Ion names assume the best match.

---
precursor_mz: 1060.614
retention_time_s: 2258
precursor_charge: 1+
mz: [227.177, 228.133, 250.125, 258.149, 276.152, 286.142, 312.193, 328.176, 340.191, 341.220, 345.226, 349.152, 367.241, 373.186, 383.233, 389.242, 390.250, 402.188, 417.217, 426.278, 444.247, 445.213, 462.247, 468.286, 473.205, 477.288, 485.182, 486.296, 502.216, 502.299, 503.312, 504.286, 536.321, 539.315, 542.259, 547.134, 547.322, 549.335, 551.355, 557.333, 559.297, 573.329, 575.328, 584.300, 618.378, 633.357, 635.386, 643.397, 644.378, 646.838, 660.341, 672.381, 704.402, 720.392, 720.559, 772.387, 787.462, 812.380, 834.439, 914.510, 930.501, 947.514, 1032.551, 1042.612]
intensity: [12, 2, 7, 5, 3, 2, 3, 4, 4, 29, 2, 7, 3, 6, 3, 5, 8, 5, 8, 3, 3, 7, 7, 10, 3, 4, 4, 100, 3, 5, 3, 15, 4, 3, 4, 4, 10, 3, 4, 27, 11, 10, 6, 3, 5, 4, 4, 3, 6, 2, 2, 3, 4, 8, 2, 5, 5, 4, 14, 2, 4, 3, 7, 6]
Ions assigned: 276.152 is y2 | 389.242 is y3 | 486.296 is y4 | 557.333 is y5 | 720.392 is y6 | 834.439 is y7 | 947.514 is y8 | 227.177 is b2 | 341.220 is b3 | 504.286 is b4 | 575.328 is b5 | 672.381 is b6 | 914.510 is b8 | 258.149 is y2-H2O | 468.286 is y4-H2O | 539.315 is y5-H2O | 930.501 is y8-NH3 | 547.322 is a5 | 644.378 is a6 | 1042.612 is precursor-H2O | 228.133 is LN internal | 340.191 is PLE internal | 349.152 is NYA internal
Hits: {"LLNYAPLEK": "99%"}
Modified residues: none
Formula: C50H81N11O14
Backbone bonds with an ion: 8 of 8
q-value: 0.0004
Measured neutral mass: 1059.607 Da
Stretches of unproven order: none

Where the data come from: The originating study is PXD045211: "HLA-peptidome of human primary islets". The sample analysed here came from Homo sapiens. The sample: material: pancreatic islets; clinical group: non-diabetic donor; treatment: none (untreated); extract: HLA class I-bound peptides (W6/32 immunoprecipitation). Enzyme: none (no digestion step). Instrument: timsTOF SCP.